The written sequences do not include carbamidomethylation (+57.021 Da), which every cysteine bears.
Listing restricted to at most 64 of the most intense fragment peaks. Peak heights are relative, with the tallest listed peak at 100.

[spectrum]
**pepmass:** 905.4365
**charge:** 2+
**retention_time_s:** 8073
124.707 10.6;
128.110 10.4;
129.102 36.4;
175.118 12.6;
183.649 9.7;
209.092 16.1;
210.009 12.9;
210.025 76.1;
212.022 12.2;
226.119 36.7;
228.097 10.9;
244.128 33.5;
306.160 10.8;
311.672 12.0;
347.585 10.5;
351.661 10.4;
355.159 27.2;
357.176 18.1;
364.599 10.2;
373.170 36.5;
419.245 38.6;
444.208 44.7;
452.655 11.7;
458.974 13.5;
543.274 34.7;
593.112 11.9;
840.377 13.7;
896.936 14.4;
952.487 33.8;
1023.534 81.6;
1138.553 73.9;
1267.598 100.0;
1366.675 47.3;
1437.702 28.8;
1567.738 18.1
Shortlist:
- DKEAVEN(+0.98)ASAFLDLMR - 0.99
Modified residues: deamidation on N7
Formula: C77H124N20O28S
Calculated monoisotopic mass: 1808.8615 Da
Explained intensity: 68%
Backbone bonds with an ion: 10 of 15
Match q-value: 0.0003
Measured neutral mass: 1808.858 Da
Peaks accounted for: y1 175.118, b2-H2O 226.119, b2 244.128, y2 306.160, b3-H2O 355.159, b3 373.170, y3 419.245, b4 444.208, b5 543.274, b8-H2O 840.377, parent-NH3++ 896.936, y8 952.487, y9 1023.534, y10 1138.553, y11 1267.598, y12 1366.675, y13 1437.702

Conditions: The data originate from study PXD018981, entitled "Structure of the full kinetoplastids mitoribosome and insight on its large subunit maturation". Species listed for the study: Leishmania tarentolae and Trypanosoma cruzi cruzi. Protease: trypsin. The instrument used was Q Exactive.